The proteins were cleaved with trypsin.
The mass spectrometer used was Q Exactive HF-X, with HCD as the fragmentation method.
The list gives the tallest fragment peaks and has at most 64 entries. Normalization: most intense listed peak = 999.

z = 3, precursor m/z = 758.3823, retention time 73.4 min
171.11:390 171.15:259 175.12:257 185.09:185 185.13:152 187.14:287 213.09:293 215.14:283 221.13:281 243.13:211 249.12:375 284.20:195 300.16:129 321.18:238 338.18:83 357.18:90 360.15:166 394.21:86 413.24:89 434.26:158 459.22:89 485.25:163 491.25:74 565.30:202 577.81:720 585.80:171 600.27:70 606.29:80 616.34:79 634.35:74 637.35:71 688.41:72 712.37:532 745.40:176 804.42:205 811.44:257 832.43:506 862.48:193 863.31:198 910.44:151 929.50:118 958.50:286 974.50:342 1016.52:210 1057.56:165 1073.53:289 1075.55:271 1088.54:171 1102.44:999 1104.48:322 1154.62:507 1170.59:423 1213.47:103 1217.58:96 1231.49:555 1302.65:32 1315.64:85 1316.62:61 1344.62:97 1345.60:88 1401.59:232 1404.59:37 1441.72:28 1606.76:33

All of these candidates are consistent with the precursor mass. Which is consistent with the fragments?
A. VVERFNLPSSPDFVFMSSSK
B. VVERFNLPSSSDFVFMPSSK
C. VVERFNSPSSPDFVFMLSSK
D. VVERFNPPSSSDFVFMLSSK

Answer: C
Matches (b and y ions) = 3 for A, 3 for B, 14 for C and 9 for D.

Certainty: high
Marked peaks: y3+ at 321.18 | y4+ at 434.26 | y5+ at 565.30 | y6+ at 712.37 | y7+ at 811.44 | y8+ at 958.50 | y9+ at 1073.53 | y10+ at 1170.59 | y10++ at 585.80 | y13+ at 1441.72 | b6+ at 745.40 | b7+ at 832.43 | b9+ at 1016.52 | b12+ at 1315.64 | a2+ at 171.15 | internal-PDF at 360.15 | internal-PDFV at 459.22 | internal-PDFVF at 606.29